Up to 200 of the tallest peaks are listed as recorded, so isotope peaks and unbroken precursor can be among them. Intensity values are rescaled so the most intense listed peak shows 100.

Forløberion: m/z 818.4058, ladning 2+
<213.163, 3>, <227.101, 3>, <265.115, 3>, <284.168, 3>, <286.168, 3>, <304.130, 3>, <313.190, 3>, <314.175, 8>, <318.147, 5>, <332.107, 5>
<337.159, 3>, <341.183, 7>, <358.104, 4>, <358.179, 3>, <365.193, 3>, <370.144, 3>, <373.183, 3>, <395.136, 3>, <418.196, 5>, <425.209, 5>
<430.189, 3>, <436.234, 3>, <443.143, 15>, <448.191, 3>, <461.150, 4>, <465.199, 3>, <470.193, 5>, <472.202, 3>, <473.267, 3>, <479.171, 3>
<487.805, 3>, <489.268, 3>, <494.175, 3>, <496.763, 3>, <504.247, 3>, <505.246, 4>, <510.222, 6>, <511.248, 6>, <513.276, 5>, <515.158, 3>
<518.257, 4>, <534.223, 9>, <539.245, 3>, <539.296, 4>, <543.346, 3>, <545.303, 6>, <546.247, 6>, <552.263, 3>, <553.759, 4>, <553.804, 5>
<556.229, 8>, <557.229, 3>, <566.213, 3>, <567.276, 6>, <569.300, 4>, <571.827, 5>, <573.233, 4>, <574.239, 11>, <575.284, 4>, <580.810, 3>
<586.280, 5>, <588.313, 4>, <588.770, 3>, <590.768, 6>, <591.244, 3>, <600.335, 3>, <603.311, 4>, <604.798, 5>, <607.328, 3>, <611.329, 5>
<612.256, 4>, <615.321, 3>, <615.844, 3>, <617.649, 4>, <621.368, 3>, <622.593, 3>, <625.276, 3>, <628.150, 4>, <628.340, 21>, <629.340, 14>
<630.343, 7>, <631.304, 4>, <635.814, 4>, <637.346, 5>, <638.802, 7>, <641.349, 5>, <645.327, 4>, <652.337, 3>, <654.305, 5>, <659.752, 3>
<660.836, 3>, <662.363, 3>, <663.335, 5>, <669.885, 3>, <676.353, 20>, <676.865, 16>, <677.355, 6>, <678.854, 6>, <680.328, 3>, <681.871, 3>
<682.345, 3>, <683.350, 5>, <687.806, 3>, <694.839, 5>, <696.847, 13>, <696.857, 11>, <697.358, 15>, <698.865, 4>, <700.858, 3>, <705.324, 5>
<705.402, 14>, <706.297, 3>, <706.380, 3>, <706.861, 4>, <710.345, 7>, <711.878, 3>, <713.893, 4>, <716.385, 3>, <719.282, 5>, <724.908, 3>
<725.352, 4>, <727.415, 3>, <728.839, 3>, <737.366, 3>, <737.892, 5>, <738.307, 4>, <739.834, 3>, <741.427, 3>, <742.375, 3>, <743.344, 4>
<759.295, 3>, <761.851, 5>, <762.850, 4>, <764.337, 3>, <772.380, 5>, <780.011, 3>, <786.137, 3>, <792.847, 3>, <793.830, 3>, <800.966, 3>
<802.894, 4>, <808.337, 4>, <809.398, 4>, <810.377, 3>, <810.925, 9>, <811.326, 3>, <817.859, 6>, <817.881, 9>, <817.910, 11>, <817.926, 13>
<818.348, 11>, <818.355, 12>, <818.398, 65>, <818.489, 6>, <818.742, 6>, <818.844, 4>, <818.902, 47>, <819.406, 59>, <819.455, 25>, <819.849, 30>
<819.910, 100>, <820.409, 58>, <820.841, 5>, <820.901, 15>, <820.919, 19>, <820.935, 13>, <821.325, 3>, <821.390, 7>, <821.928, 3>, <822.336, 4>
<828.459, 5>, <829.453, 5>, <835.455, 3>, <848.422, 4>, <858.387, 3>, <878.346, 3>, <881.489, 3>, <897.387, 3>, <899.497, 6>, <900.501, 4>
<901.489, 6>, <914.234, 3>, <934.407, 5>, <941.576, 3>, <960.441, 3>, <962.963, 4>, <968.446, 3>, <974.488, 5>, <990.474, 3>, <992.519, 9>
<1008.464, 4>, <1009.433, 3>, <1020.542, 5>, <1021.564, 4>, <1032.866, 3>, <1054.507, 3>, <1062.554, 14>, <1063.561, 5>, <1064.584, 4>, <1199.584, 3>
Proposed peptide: EN[+0.9840]SEIYASLPEGVAR [about even, 50%]; something else [about even, 50%]
Measured neutral mass: 1634.797 Da
Fragment annotation: 332.11: b3; 443.14: b4-H2O; 461.15: b4; 513.28: y5-H2O; 556.23: b5-H2O; 557.23: b5-H2O isotope; 574.24: b5; 628.34: y6; 629.34: y6 isotope; 630.34: y6 2nd isotope; 719.28: b6-H2O; 741.43: y7; 808.34: b7; 809.40: prec-H2O++; 818.40: prec++; 828.46: y8; 878.35: b8-NH3; 881.49: y9-H2O; 899.50: y9; 900.50: y9 isotope; 1008.46: b9; 1062.55: y10; 1063.56: y10 isotope

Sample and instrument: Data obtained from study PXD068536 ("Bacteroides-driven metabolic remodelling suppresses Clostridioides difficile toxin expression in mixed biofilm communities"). The sample analysed here came from Phocaeicola dorei CL02T00C15. The study asks how Bacteroides species change Clostridioides difficile toxin expression in mixed biofilms. Proteomics compares Phocaeicola (Bacteroides) dorei biofilms grown alone with biofilms co-cultured with C. difficile, three biological replicates each. Sample conditions: strain: CL02T00C15; medium: SAB+ broth. Digested with trypsin. The peptides were measured on timsTOF Pro.